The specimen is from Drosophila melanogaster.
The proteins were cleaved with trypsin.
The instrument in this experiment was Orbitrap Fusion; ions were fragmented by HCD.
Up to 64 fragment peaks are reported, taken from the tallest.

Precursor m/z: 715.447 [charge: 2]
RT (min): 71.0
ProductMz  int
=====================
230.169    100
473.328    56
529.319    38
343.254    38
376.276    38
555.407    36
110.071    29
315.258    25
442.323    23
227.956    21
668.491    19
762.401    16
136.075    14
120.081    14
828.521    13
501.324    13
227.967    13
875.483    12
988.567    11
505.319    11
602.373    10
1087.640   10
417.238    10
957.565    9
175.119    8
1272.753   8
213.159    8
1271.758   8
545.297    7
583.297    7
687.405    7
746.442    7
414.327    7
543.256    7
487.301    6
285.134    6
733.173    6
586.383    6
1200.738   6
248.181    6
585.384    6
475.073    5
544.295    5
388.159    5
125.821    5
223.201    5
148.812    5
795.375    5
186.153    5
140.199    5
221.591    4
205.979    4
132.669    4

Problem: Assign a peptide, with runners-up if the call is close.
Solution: (+229.16)-IVLLC(+57.02)EPK(+229.16)
Confidence in the match: 99%
Alternatives: none found

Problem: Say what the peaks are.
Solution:
376.276	y1
473.328	y2
602.373	y3
762.401	y4
875.483	y5
988.567	y6
1087.640	y7
343.254	b1
442.323	b2
555.407	b3
668.491	b4
828.521	b5
957.565	b6
315.258	a1
414.327	a2
213.159	int VL
230.169	intact tag